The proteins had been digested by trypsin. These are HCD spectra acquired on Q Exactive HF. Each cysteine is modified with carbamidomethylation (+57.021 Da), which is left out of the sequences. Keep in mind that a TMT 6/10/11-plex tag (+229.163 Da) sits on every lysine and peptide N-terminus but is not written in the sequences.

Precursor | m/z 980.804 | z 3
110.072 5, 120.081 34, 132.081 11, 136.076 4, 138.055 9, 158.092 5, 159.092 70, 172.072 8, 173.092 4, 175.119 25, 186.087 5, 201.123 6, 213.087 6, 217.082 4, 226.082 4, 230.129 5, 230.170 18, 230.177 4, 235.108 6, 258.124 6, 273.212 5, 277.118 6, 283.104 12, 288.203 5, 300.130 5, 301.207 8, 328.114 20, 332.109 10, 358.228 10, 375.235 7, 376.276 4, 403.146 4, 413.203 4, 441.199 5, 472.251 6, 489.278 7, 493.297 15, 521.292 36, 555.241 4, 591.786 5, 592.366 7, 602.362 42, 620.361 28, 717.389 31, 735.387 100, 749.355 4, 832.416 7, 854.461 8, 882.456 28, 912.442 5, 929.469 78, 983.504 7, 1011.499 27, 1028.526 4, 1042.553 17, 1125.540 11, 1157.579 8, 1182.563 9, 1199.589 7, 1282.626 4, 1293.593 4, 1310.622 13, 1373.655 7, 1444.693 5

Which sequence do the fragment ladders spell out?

Converting the precursor at m/z 980.804 (3+) to neutral mass gives 2939.390 Da.

y series, reading in from the C-terminus, initial value water plus a proton (19.018):
y1 175.119: +156.101 = R
y2 288.203: +113.084 = L/I
y3 375.235: +87.032 = S
y4 489.278: +114.043 = N
y5 602.362: +113.084 = L/I
y6 717.389: +115.027 = D
y7 832.416: +115.027 = D
y8 929.469: +97.053 = P
y9 1042.553: +113.084 = L/I
y10 1157.579: +115.026 = D
y12 1373.655: +216.076 = possibly D + T, or E + S (order not shown)
y13 1444.693: +71.038 = A
The last y ion falls 1495.70 short of MH+, which corresponds to an unresolved gap

Here is the b series, read from the N-terminus and starting from a proton (1.007):
b1 301.207: +300.200 = A with the terminal +229.16
b2 358.228: +57.021 = G
b3 521.292: +163.064 = Y
b4 620.361: +99.069 = V
b5 735.387: +115.026 = D
b6 882.456: +147.069 = F
b7 1011.499: +129.043 = E
b8 1125.540: +114.041 = N
b9 1182.563: +57.023 = G
b10 1310.622: +128.059 = Q

Joining the ladders at b 1310.622 and y 1444.693: 186.09 = W

The steps fix AGYVDFENGQWA<216.076>DLPDDLNSLR, where a mass stands for residues that they leave open. Read L as L or I.

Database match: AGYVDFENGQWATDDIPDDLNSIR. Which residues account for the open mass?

The gap of 216.076 is TD, calculated 216.075.
Whole peptide: calculated 2939.378 Da, measured 2939.390.

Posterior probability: 0.99
Assigned peaks:
  175.12 y1
  288.20 y2
  375.24 y3
  489.28 y4
  602.36 y5
  717.39 y6
  832.42 y7
  929.47 y8
  1042.55 y9
  1157.58 y10
  1373.66 y12
  1444.69 y13
  301.21 b1
  358.23 b2
  521.29 b3
  620.36 b4
  735.39 b5
  882.46 b6
  1011.50 b7
  1125.54 b8
  1182.56 b9
  1310.62 b10
  158.09 y1-17
  472.25 y4-17
  912.44 y8-17
  1293.59 b10-17
  273.21 a1
  493.30 a3
  592.37 a4
  854.46 a6
  983.50 a7
  1282.63 a10
  172.07 int(NG)
  173.09 int(AT)
  186.09 int(GQ)
  201.12 int(SI)
  213.09 int(PD)
  217.08 int(TD)
  230.13 int(WA-28)
  258.12 int(WA)
  277.12 int(FE)
  300.13 int(NGQ)
  328.11 int(PDD)
  332.11 int(TDD)
  403.15 int(ATDD)
  441.20 int(DDIP)
  555.24 int(PDDLN)
  120.08 imm. F
  136.08 imm. Y
  159.09 imm. W
  230.17 cleaved tag